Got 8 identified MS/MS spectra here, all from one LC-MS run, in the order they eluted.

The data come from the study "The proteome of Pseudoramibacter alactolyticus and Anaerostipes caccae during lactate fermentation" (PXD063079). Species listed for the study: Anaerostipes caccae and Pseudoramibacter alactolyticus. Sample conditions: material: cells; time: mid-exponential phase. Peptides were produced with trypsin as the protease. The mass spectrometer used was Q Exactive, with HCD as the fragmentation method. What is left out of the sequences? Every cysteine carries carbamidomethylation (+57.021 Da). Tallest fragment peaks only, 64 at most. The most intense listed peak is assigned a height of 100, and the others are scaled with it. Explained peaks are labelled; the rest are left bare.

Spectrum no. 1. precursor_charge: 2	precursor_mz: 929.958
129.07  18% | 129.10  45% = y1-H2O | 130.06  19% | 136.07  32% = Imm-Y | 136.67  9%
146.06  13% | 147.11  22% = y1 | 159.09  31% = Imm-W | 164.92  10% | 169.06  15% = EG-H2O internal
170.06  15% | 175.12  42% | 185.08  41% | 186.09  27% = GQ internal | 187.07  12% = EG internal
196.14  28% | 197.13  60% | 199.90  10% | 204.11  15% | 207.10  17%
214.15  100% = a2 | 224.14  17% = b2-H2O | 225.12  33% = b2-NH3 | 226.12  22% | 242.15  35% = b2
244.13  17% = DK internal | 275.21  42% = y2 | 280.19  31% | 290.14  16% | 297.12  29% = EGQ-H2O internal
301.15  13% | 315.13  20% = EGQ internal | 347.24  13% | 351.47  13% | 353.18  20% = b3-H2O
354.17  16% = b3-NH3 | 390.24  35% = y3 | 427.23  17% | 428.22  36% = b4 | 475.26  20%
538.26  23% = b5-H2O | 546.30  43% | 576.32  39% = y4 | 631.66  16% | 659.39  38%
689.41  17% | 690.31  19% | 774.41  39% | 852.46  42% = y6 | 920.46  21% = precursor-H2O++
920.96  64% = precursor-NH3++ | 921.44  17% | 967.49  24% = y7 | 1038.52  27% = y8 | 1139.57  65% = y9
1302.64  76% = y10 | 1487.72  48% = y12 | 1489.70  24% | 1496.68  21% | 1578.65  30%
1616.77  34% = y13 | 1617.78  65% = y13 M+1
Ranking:
1) QIEGQYTADYLWDKK as its M+1 isotope (99%)
Explained intensity: 61%
Backbone bonds with an ion: 12 of 14
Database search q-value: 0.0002

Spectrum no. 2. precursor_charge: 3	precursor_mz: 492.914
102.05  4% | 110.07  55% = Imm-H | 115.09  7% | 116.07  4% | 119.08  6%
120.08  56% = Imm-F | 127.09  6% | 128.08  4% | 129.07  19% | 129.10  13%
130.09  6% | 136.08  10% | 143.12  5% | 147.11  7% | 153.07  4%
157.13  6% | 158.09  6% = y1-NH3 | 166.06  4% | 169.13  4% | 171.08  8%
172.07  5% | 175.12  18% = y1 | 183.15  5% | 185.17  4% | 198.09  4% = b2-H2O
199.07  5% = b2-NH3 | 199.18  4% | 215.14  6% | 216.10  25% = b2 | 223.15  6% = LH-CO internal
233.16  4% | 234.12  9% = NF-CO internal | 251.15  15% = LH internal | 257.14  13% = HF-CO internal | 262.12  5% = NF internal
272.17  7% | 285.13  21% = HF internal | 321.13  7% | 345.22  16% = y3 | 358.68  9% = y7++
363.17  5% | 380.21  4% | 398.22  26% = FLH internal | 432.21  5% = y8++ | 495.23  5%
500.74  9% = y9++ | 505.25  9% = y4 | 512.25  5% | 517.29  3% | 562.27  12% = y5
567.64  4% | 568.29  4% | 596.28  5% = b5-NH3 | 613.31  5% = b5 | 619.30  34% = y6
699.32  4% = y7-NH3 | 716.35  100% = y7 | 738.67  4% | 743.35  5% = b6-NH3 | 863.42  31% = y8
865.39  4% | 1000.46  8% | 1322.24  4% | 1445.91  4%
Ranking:
1) TNFLHFPGGCGIR as its M+1 isotope (99%)
Explained intensity: 70%
Backbone bonds with an ion: 9 of 12
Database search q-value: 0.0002

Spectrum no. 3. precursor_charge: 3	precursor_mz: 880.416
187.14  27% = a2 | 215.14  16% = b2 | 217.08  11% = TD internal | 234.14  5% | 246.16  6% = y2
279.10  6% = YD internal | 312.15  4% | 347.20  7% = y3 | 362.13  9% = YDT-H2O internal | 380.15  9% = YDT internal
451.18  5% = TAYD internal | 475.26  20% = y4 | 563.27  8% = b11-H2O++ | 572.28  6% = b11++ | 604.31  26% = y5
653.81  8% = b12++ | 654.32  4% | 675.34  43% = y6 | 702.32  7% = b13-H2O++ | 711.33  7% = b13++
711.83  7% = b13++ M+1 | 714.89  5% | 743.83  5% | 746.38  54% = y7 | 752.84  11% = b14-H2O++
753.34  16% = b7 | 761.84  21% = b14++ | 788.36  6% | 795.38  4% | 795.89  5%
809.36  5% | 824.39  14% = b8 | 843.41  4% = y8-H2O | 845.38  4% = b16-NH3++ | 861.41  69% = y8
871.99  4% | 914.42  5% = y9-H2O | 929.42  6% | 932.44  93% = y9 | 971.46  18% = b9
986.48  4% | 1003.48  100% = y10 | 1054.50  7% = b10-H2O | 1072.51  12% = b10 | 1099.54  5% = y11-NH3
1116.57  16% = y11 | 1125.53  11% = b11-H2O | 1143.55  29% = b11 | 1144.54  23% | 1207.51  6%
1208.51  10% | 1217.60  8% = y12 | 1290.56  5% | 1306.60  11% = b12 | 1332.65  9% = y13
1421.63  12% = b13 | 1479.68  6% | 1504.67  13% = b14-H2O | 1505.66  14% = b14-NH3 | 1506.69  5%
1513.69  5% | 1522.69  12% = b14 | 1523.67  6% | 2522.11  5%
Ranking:
1) TLTDQGHAFTAYDTLAADAAEQTAR as its M+1 isotope (99%)
Explained intensity: 86%
Backbone bonds with an ion: 18 of 24
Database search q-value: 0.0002

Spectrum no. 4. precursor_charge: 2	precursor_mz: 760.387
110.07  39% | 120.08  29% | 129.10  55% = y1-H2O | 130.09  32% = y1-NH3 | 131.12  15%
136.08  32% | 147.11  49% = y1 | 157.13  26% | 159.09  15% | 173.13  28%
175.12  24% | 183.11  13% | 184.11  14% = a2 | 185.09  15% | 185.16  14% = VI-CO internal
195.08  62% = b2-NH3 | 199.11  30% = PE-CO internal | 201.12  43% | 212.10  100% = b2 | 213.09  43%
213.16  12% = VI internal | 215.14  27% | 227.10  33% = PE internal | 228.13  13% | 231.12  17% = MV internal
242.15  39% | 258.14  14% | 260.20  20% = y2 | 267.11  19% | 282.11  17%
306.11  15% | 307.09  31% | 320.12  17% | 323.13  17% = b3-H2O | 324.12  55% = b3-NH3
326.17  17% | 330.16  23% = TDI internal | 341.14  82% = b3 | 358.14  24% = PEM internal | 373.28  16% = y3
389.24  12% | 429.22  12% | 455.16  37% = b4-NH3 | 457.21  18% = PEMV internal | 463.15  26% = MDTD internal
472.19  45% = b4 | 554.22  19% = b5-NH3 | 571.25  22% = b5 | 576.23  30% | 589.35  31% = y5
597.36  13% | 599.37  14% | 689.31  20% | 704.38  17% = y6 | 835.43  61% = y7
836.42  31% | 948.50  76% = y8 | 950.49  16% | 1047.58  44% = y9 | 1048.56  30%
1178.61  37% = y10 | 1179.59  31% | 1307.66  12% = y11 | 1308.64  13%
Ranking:
1) NPEMVIMDTDIIK as its M+1 isotope (99%)
Explained intensity: 59%
Backbone bonds with an ion: 10 of 12
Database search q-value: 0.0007

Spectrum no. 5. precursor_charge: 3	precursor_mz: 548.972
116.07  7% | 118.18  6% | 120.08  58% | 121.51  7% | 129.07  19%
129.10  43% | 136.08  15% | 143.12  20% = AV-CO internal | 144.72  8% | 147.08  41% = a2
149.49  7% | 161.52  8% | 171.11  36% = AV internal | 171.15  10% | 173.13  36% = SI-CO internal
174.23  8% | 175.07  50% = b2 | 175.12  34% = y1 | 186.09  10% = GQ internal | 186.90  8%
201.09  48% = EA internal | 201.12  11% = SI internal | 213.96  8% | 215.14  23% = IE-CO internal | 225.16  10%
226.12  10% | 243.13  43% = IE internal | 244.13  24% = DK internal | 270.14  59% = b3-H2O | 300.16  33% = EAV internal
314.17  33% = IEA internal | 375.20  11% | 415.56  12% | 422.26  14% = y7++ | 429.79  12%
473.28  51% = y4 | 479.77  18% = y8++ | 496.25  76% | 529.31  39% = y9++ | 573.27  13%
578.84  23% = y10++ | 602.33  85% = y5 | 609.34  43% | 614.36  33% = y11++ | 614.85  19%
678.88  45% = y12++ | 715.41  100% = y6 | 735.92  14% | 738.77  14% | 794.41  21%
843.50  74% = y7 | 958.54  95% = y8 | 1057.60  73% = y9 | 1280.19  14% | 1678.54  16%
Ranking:
1) SSIEAVVDKLEGQLR as its M+1 isotope (99%)
Explained intensity: 70%
Backbone bonds with an ion: 11 of 14
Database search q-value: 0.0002

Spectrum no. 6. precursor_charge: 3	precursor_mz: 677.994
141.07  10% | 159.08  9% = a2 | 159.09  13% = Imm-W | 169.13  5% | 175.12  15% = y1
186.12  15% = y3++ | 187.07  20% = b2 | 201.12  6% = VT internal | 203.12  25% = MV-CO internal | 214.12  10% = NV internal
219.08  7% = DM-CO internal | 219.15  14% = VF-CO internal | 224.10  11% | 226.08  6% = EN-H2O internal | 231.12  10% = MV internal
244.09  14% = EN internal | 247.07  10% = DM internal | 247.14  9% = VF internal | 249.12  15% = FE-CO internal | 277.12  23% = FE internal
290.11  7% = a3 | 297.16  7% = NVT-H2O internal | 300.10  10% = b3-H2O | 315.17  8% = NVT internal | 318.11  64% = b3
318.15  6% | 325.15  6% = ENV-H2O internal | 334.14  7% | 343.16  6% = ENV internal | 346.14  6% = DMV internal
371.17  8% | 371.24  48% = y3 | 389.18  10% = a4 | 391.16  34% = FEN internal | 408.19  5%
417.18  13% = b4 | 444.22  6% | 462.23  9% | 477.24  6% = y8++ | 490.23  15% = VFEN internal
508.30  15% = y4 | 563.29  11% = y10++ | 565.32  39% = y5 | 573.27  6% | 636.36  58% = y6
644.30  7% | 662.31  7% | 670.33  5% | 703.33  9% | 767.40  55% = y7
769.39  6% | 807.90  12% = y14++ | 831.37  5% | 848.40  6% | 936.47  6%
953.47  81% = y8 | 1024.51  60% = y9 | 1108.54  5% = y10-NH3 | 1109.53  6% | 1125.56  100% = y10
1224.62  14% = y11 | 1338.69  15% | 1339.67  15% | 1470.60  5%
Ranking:
1) ADMVFENVTAWMAGHPVR as its M+1 isotope (99%)
Explained intensity: 85%
Backbone bonds with an ion: 13 of 17
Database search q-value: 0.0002

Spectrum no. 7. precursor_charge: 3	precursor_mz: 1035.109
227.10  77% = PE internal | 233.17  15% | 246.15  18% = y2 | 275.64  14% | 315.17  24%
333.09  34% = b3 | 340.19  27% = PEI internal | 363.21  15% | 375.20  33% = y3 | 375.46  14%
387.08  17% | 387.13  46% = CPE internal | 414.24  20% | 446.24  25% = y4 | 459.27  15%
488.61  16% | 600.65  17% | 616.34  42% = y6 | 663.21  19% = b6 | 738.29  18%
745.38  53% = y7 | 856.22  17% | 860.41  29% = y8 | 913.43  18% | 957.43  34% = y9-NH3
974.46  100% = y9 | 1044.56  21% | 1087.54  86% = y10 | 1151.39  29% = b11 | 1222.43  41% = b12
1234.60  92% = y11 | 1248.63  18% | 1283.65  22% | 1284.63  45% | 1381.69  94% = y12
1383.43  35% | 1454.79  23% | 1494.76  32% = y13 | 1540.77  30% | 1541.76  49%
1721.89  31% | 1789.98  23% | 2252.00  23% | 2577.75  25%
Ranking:
1) DGCIGCGACEAACPEIFFINDEGLAEAR as its M+1 isotope (99%)
Explained intensity: 62%
Backbone bonds with an ion: 15 of 27
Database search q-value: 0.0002

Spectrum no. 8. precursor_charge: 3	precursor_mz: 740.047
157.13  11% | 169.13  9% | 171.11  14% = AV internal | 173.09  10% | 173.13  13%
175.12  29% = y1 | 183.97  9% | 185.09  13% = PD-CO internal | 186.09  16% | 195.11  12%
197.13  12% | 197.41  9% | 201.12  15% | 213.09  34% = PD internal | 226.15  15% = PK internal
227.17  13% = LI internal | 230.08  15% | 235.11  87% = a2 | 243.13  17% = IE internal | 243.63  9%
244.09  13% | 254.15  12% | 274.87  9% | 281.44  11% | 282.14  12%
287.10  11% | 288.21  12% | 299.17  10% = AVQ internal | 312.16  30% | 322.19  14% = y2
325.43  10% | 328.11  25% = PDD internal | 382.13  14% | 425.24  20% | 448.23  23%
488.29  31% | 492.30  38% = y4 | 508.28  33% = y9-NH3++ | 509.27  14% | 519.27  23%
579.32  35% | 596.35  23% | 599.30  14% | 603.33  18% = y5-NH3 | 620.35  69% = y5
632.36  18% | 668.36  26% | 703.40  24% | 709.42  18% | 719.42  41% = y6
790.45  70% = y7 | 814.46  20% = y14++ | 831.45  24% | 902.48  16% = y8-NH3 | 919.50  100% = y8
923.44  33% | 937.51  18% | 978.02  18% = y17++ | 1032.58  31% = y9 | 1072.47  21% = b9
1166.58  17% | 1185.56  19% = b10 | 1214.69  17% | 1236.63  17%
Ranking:
1) DFPDDPKEQLIEAVQAVFR as its M+1 isotope (99%)
Explained intensity: 53%
Backbone bonds with an ion: 11 of 18
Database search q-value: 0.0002